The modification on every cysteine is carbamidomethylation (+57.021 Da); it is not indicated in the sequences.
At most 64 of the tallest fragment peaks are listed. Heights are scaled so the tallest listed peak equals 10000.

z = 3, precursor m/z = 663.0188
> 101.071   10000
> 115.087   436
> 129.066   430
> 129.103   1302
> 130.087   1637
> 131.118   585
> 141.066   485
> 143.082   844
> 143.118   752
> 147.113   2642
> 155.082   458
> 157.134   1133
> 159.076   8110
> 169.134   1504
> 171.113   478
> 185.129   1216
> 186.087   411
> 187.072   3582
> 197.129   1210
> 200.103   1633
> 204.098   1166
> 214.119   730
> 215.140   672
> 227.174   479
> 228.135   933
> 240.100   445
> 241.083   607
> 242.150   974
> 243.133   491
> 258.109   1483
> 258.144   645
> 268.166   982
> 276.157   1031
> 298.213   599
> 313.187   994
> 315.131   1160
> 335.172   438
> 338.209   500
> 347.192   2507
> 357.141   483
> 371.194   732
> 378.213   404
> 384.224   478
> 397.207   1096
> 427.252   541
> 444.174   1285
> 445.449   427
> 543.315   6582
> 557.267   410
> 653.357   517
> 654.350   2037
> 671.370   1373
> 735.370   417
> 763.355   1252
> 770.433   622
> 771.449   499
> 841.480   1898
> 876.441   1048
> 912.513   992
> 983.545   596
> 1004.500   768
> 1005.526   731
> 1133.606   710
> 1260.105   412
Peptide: none found
Precursor neutral mass: 1986.035 Da

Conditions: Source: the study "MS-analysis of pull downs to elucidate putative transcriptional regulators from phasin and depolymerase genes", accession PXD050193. This one is from Cupriavidus necator H16. Experimental condition: strain: Re2058/pCB113 (derived from H16); material: promoter pull-down eluate from crude protein extract; medium: mineral salts medium with canola oil and urea; treatment: promoter DNA pull-down. Cleavage enzyme: trypsin. The instrument used was Q Exactive HF. The peak lists were processed by MaxQuant, which moves fragments of known charge to their 1+ m/z.